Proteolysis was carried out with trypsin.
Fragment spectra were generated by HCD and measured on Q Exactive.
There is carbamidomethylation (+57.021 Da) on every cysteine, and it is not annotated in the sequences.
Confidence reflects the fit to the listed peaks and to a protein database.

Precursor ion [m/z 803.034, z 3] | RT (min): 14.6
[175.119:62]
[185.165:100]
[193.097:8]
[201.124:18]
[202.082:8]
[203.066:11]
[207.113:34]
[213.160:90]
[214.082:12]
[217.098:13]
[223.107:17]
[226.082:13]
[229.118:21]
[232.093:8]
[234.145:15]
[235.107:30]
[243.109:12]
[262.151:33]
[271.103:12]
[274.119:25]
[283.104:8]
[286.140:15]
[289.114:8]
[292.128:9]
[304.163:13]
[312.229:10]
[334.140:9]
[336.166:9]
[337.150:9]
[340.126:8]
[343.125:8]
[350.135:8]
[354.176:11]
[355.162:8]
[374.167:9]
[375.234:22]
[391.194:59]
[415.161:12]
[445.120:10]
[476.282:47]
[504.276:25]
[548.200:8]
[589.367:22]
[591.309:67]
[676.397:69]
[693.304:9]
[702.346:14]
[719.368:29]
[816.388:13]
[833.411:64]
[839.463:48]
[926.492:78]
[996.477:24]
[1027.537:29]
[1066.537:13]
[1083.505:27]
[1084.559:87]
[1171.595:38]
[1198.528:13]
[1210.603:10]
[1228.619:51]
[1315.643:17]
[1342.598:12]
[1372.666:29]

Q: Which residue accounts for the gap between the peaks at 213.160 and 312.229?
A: A difference of 99.069 is observed; it matches valine (V), residue mass 99.068.

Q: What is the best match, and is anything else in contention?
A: VIVEGYTDSTGSDSYNQSLSER
Confidence: 99%

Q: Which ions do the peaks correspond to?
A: 175.119 -> y1; 185.165 -> a2; 213.160 -> b2; 286.140 -> int(VEG); 304.163 -> y2; 312.229 -> b3; 350.135 -> int(EGY); 374.167 -> y3-NH3; 391.194 -> y3; 504.276 -> y4; 591.309 -> y5; 702.346 -> y6-NH3; 719.368 -> y6; 816.388 -> y7-NH3; 833.411 -> y7; 996.477 -> y8; 1083.505 -> y9; 1198.528 -> y10; 1342.598 -> y12

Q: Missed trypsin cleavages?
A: There are none.